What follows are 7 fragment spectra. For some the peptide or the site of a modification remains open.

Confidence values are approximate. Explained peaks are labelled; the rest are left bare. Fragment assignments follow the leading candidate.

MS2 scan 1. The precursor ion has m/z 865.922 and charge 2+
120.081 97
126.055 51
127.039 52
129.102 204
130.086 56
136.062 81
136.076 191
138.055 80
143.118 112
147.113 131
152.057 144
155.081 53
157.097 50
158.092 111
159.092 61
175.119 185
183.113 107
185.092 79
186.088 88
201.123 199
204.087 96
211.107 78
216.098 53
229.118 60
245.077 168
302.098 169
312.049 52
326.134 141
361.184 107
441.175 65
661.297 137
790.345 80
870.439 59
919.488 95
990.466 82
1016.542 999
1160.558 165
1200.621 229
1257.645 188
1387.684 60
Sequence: no confident match
Measured neutral mass: 1729.829 Da

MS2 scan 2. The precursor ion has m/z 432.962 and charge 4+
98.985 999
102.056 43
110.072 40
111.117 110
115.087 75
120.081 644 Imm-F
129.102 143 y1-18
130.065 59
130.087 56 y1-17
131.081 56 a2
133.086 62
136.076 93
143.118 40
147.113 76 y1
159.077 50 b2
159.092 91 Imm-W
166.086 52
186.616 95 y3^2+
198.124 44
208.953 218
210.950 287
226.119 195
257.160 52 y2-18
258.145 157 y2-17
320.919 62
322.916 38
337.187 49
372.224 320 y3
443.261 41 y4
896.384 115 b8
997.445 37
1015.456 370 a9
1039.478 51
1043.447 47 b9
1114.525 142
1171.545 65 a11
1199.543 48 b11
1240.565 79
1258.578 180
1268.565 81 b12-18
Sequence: GTWTLELGFVGSAPQK with a calcium ion in place of two protons (+37.947 Da); the site is not settled
Confidence: toss-up, 40%
Close rivals: none in contention
Measured neutral mass: 1727.819 Da

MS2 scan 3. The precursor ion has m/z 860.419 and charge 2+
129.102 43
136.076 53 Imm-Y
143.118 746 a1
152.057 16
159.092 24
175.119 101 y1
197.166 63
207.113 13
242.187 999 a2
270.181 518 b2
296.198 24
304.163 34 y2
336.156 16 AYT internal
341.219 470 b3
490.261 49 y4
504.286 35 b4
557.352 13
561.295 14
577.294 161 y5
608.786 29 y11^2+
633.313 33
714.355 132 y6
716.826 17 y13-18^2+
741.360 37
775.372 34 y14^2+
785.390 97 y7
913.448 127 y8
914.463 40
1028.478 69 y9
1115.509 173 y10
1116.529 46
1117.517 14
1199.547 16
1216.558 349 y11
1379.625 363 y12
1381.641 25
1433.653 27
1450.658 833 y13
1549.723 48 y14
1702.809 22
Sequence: [Carbamidomethyl]-LVAYTSDQAHSSVER
Confidence: very likely, 85%
Close rivals: none in contention
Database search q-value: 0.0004
Measured neutral mass: 1718.823 Da
Order not shown by the fragments: S12-V13

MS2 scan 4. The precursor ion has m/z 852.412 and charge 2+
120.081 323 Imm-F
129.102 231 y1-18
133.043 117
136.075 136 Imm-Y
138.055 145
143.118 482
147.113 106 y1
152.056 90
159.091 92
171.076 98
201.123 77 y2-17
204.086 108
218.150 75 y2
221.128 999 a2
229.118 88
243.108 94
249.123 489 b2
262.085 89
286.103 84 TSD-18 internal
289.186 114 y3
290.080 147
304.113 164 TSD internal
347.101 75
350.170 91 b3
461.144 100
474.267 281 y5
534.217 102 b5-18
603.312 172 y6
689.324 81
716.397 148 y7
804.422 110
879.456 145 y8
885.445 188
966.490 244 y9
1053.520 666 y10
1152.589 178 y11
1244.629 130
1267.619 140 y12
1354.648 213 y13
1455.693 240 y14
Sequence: TFTSDVSSYLEGQAAK
Confidence: near certain, 99%
Close rivals: none in contention
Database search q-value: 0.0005
Measured neutral mass: 1702.809 Da
Order not shown by the fragments: T1-F2, G12-Q13

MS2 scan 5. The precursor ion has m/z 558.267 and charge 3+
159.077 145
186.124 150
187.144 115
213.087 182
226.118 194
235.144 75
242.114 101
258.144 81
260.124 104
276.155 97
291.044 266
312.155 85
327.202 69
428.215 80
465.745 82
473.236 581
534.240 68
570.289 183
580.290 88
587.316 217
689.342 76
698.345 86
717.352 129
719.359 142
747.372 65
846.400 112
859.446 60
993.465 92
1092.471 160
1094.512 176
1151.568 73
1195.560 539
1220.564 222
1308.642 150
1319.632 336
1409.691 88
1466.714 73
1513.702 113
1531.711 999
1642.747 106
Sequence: unidentified
Measured neutral mass: 1671.779 Da

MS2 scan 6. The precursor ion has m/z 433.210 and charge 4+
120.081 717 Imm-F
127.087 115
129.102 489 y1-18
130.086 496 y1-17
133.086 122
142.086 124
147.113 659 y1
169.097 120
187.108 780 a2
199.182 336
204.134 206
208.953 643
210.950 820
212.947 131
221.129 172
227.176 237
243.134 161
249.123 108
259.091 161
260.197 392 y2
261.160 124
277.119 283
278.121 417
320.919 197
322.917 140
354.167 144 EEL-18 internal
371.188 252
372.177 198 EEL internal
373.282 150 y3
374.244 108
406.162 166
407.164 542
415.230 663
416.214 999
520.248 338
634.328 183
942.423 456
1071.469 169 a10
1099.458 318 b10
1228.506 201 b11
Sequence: DVTFSPATIEEELIK + a calcium ion in place of two protons (+37.947 Da) (site open)
Confidence: toss-up, 40%
Close rivals: YDKDYLSGELGDNLK - long shot, 15%
Different peptides fit this precursor.
Measured neutral mass: 1728.811 Da

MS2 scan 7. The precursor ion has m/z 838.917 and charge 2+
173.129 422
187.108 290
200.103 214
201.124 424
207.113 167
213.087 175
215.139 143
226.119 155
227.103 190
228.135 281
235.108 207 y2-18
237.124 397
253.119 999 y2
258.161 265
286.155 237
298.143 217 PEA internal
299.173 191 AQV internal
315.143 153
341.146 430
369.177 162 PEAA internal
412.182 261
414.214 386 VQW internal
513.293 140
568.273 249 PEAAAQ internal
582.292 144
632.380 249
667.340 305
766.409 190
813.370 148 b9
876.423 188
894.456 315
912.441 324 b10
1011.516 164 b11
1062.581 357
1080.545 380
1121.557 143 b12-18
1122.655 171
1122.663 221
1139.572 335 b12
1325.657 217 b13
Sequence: GSTPEAAAQVVQWVSF
Confidence: very likely, 90%
Close rivals: none in contention
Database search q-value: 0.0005
Measured neutral mass: 1675.819 Da
Order not shown by the fragments: G1-Q9, S15-F16

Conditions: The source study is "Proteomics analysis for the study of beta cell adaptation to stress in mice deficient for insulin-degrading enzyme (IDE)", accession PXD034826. The sample comes from Mus musculus. The study asks how deficiency of insulin-degrading enzyme (IDE) affects protein homeostasis and the unfolded protein response in pancreatic beta cells. Islets from three IDE knockout and three wild-type non-obese diabetic (NOD) mice were compared by label-free proteomics, each sample injected three times. Enzyme: trypsin. Instrument used: timsTOF. Fragment m/z values are singly charged equivalents where a charge could be assigned, and as recorded otherwise.